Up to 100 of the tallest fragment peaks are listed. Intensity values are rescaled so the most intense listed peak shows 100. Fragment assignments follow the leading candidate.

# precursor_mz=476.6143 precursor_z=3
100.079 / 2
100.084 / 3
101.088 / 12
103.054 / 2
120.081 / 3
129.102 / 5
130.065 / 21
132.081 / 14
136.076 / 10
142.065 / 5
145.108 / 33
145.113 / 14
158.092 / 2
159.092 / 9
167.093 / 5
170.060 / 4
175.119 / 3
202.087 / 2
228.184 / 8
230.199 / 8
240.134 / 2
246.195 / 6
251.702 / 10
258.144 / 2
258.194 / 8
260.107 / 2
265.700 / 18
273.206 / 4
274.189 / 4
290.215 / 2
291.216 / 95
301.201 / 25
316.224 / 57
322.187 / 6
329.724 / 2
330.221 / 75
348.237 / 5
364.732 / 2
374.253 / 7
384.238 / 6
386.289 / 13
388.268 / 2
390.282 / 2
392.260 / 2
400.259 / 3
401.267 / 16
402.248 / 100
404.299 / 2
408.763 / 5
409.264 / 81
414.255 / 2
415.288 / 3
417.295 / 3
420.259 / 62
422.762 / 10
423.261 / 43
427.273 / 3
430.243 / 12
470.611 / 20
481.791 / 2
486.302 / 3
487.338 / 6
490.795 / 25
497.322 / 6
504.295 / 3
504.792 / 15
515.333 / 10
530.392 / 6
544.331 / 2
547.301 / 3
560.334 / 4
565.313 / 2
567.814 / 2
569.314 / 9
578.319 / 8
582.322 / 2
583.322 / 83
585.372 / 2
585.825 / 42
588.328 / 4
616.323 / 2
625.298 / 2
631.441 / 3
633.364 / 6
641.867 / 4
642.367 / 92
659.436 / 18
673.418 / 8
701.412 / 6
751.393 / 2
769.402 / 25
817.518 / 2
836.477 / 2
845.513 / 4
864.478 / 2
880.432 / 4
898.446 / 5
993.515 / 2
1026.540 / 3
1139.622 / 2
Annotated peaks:
y1+ +K(+144.10) 291.216
y2+ +E 420.259
y3+ +Y 583.322
y4+ +W 769.402
y5+ +E 898.446
y6++ +K(+144.10) 585.825
b1+ +(+144.10)-I 258.194
b2+ +K(+144.10) 530.392
b2++ 265.700
b3+ +E 659.436
b3++ 330.221
b4+ +W 845.513
b4++ 423.261
b5++ +Y 504.792
b6++ +E 569.314
y1-H2O+ 273.206
y1-NH3+ 274.189
y2-H2O+ 402.248
y3-H2O+ 565.313
y4-H2O+ 751.393
y5-H2O+ 880.432
b4-H2O++ 414.255
a1+ 230.199
a3+ 631.441
a4+ 817.518
parent-H2O+++ 470.611
internal K(+144.10)EW 588.328
Imm-Y 136.076
Imm-W 159.092
Candidate: (+144.10)-IK(+144.10)EWYEK(+144.10)
Estimated confidence: firm
Not ruled out: n/a
Modifications: an iTRAQ 4-plex tag on the N-terminus, an iTRAQ 4-plex tag on K2 and an iTRAQ 4-plex tag on K7
Chemical formula: C60[13C]9H106N13[15N]3O16
Error: +1.7 ppm
Explained intensity: 52%
Backbone bonds with an ion: 6 of 6
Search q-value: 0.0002
Taxon: Homo sapiens
Precursor neutral mass: 1426.821 Da
Residues whose order the peaks leave open: none

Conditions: Sample from Homo sapiens. Sample conditions: material: brain vessel tissue; groups in itraq mix: control and three intracranial aneurysm subgroups (pooled). Digestion: trypsin. Spectra were recorded on LTQ Orbitrap using HCD fragmentation.